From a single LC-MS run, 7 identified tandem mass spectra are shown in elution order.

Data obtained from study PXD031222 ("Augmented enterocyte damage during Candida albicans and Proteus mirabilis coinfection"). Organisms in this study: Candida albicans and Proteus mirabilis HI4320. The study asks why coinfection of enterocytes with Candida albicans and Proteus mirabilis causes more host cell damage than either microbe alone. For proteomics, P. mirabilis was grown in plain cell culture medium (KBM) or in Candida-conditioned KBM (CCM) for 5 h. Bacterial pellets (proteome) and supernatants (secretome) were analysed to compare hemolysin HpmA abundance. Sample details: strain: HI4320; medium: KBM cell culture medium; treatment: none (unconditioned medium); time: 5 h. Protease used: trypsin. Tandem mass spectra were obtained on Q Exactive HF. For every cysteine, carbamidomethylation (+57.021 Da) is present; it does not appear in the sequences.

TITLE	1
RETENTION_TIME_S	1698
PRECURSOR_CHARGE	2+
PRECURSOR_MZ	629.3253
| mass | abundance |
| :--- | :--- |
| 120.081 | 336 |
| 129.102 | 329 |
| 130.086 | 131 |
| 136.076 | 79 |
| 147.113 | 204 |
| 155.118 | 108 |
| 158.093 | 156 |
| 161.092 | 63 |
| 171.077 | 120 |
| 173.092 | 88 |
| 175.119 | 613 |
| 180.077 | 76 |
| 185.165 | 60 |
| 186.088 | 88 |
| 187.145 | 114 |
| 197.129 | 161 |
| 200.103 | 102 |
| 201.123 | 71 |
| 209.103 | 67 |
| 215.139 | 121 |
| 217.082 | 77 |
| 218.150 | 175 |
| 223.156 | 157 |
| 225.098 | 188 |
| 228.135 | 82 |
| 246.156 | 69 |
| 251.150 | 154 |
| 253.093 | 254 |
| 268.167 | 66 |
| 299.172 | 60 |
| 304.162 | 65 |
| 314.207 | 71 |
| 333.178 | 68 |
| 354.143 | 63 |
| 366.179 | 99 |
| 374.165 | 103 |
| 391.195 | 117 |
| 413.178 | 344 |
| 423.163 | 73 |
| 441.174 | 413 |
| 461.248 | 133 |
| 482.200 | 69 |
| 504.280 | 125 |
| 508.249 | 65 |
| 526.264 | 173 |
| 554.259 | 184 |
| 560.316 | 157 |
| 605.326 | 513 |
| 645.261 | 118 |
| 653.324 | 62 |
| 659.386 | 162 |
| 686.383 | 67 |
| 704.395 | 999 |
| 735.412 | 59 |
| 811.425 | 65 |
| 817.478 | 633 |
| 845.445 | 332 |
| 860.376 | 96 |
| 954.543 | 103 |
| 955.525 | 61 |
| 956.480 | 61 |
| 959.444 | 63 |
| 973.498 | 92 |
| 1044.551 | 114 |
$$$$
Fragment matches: y1 (175.119); y2 (304.162); y3 (391.195); y4 (504.280); y5 (605.326); y6 (704.395); y7 (817.478); y8 (954.543); b4 (441.174); b5 (554.259); b6 (653.324); y1-NH3 (158.093); y3-NH3 (374.165); y6-H2O (686.383); b2-H2O (171.077); b4-H2O (423.163); a2 (161.092); a4 (413.178); a5 (526.264); internal VT (201.123); internal TD (217.082); internal HL-CO (223.156); internal DH-CO (225.098); internal HL (251.150); internal DH (253.093); internal LVT (314.207); internal TDH (354.143); internal DHL (366.179)
Top hit: STDHLVTLSER [99%]
Probable second peptide in the scan: LTAQGEVVTAGGR/2 at m/z 629.84, with b2 (215.139); y5 (461.248); y6 (560.316); y7 (659.386); y9 (845.445); y11 (1044.551)

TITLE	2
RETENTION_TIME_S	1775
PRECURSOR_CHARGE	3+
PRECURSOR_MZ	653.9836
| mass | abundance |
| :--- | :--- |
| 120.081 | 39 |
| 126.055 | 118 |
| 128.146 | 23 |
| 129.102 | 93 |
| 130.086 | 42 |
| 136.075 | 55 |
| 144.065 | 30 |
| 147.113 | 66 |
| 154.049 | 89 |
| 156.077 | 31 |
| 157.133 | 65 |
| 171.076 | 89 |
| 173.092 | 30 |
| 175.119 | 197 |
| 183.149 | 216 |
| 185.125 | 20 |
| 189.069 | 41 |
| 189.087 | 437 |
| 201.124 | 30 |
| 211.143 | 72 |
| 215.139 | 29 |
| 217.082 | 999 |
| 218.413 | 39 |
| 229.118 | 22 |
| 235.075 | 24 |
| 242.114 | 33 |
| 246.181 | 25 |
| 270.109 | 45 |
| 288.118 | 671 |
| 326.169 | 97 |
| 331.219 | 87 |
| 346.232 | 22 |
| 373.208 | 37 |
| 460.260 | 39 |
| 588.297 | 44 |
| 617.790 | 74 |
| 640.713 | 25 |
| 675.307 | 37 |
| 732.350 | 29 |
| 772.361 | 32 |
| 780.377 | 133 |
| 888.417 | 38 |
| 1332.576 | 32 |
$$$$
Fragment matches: y1 (175.119); y2 (331.219); y3 (460.260); y10^2 (617.790); y11^2 (675.307); y13^2 (780.377); b2 (217.082); b3 (288.118); y7-NH3 (888.417); y11-NH3 (1332.576); b3-H2O (270.109); a2 (189.087); internal LP-CO (183.149); internal LD-CO (201.124); internal LP (211.143); internal LD (229.118); internal PLD (326.169)
Top hit: SEALPLDSNQTNTEERR [99%]

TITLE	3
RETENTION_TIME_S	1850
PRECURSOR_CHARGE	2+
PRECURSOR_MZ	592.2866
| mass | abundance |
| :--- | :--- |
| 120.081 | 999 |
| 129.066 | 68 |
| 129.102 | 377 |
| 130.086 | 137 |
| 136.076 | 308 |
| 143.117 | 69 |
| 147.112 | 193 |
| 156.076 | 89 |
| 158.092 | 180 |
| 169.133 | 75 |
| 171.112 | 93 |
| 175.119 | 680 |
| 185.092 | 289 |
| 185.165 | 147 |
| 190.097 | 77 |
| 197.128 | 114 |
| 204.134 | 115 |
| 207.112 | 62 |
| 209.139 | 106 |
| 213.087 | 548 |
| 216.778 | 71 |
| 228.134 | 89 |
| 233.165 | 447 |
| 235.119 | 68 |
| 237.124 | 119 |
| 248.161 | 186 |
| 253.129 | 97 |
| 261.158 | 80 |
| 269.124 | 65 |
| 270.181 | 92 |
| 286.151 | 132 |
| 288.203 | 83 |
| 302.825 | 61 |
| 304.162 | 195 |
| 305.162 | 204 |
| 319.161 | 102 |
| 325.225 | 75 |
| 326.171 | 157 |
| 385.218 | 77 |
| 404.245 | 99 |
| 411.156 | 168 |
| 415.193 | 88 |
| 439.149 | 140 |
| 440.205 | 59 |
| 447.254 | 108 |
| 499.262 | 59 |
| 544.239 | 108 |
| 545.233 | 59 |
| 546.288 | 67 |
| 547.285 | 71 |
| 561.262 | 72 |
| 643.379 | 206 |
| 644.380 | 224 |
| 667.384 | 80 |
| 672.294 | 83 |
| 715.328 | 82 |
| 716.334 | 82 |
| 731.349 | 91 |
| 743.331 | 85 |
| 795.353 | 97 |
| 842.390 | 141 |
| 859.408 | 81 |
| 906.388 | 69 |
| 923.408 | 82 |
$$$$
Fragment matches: y1 (147.112); y2 (248.161); y4 (404.245); y7 (795.353); y8 (923.408); b2 (261.158); y1-H2O (129.102); y1-NH3 (130.086); y7-CH4SO (731.349); y8-CH4SO (859.408); y8-NH3 (906.388); a2 (233.165); immonium F (120.081)
Top hit: FLQDEM(ox)GVTK [99%]

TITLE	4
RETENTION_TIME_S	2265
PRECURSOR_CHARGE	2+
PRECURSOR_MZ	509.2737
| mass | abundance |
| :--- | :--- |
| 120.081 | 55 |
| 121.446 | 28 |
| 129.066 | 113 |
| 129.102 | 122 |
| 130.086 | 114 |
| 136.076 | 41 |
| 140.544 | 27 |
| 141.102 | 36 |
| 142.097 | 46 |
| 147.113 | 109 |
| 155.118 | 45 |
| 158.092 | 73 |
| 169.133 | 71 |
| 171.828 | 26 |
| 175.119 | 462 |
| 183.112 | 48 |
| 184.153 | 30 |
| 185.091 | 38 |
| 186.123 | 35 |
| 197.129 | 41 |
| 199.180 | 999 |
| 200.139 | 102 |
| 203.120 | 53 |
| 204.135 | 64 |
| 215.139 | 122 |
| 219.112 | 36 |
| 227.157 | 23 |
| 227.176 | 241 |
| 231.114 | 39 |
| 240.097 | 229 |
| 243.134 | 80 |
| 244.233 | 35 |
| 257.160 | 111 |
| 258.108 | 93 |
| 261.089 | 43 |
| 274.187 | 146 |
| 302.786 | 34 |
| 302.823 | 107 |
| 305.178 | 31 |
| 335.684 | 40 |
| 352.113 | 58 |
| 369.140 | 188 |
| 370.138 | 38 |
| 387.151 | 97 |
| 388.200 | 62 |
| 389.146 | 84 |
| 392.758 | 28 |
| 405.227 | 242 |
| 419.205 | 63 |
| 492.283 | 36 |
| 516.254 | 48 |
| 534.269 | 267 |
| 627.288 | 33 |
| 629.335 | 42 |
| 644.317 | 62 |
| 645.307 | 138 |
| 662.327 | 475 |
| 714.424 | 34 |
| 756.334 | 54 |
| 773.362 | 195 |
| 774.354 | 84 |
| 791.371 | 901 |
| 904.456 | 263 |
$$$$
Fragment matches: y1 (175.119); y2 (274.187); y3 (405.227); y4 (534.269); y5 (662.327); y6 (791.371); y7 (904.456); b2 (227.176); y1-NH3 (158.092); y2-NH3 (257.160); y3-NH3 (388.200); y4-H2O (516.254); y5-H2O (644.317); y5-NH3 (645.307); y6-H2O (773.362); a2 (199.180); internal MV-CO (203.120); internal LE-CO (215.139); internal MV (231.114); internal EQ-H2O (240.097); internal LE (243.134); internal EQ (258.108); internal EM (261.089); internal EQE-H2O (369.140); internal EQE (387.151); internal QEM (389.146)
Top hit: LLEQEMVR [99%]

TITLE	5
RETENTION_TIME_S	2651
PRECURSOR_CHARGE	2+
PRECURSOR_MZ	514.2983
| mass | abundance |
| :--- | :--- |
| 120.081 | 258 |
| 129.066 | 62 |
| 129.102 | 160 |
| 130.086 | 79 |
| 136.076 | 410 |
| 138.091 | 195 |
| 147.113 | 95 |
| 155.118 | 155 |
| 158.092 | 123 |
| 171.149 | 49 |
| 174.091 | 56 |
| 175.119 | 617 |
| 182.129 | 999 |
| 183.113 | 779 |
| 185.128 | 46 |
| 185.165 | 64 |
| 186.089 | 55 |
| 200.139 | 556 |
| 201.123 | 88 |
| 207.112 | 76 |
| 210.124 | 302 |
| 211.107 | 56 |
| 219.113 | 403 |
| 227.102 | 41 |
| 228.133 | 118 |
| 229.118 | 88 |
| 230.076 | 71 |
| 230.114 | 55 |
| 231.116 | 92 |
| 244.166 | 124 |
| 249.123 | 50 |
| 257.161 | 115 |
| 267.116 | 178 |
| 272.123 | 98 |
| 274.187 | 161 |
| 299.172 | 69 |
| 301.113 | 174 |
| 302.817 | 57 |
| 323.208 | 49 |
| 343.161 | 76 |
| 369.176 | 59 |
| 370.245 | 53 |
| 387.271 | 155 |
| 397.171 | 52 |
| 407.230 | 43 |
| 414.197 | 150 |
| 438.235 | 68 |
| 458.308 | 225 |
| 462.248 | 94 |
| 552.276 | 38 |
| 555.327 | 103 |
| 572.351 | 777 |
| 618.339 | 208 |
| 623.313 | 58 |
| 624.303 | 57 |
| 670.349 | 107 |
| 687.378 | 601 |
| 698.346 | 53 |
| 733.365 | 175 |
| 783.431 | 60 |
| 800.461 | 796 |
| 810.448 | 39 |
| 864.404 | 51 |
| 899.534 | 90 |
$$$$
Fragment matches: y1 (175.119); y2 (274.187); y3 (387.271); y4 (458.308); y5 (572.351); y6 (687.378); y7 (800.461); y8 (899.534); b2 (228.133); y1-NH3 (158.092); y2-NH3 (257.161); y3-NH3 (370.245); y5-NH3 (555.327); y6-NH3 (670.349); y7-NH3 (783.431); b2-H2O (210.124); b2-NH3 (211.107); b3-H2O (323.208); b4-H2O (438.235); b5-H2O (552.276); b6-H2O (623.313); b6-NH3 (624.303); a2 (200.139); internal AL (185.128); internal NA (186.089); internal LD-CO (201.123); internal LD (229.118); internal DN (230.076); internal NAL (299.172); internal DNA (301.113); internal LDN (343.161); internal LDNA (414.197)
Top hit: QVLDNALVR [99%]

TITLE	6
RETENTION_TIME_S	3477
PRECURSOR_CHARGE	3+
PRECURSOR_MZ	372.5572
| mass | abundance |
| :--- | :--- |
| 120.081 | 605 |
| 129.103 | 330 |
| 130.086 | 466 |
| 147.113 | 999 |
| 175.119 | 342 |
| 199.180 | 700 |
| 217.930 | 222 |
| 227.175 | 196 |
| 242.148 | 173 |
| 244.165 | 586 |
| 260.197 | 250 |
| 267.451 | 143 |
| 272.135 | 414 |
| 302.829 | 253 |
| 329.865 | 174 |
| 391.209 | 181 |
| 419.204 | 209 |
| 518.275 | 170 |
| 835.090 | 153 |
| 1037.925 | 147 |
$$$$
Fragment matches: y1 (147.113); y2 (244.165); b2 (272.135); b3 (419.204); b4 (518.275); y1-H2O (129.103); y1-NH3 (130.086); a3 (391.209); internal VAA (242.148); immonium F (120.081)
Top hit: RDFVAAVLPK [99%]

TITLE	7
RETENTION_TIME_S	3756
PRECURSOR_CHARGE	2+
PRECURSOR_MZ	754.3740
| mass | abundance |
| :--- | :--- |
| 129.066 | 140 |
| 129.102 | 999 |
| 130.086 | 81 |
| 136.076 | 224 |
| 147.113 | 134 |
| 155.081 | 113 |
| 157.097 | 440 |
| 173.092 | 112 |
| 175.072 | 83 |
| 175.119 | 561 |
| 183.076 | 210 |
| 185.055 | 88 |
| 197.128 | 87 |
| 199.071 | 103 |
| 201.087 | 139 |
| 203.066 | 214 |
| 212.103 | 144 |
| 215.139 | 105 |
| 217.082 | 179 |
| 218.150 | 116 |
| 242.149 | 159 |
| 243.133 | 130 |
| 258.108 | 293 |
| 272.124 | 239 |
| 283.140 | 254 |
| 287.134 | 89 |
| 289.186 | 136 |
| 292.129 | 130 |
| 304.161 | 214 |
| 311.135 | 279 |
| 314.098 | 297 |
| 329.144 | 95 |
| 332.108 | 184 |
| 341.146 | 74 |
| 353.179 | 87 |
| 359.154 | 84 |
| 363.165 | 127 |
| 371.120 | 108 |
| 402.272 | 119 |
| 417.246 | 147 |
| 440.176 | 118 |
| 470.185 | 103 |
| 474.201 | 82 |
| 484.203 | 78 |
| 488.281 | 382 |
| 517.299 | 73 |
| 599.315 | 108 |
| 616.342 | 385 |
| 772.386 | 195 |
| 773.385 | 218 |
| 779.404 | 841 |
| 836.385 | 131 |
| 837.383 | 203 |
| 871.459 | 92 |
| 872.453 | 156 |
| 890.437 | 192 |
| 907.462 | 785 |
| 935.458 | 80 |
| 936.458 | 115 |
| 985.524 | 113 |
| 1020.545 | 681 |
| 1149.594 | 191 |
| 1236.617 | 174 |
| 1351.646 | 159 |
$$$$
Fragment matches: y1 (175.119); y2 (304.161); y3 (417.246); y4 (488.281); y5 (616.342); y6 (779.404); y7 (907.462); y8 (1020.545); y9 (1149.594); y10 (1236.617); y11 (1351.646); b2 (157.097); b3 (272.124); b4 (359.154); y2-NH3 (287.134); y5-NH3 (599.315); y7-NH3 (890.437); b4-H2O (341.146); b5-H2O (470.185); a2 (129.102); internal DS-CO (175.072); internal DS-H2O (185.055); internal SE-H2O (199.071); internal DS (203.066); internal EL-CO (215.139); internal SE (217.082); internal LQ (242.149); internal EL (243.133); internal QY (292.129); internal DSE-H2O (314.098); internal DSE (332.108); internal YQA (363.165); immonium Y (136.076)
Top hit: GVDSELQYQAIER [99%]
Probable second peptide in the scan: EAGAELVGM(ox)DDLAAK/2 at m/z 753.36, with y1 (147.113); b2 (201.087); y2 (218.150); b3 (258.108); y3 (289.186); b4 (329.144); y4 (402.272); y5 (517.299); y8 (836.385)